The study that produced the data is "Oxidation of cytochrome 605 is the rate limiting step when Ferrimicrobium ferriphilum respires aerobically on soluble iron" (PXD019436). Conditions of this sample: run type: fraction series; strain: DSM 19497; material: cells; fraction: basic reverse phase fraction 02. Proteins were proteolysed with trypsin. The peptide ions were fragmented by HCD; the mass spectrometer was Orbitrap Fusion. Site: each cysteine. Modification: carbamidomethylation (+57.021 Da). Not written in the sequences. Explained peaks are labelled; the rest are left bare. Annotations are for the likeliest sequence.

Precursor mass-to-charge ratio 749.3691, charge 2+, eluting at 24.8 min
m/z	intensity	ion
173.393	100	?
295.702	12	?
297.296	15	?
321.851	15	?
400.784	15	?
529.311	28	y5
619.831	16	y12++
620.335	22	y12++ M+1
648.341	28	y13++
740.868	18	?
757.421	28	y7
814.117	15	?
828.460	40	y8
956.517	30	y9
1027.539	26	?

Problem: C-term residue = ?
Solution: The residue is arginine (R).

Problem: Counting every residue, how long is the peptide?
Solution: Residues: 15.

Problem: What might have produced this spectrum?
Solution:
1. DSGPNAQAEVGPVTR, near certain, 99%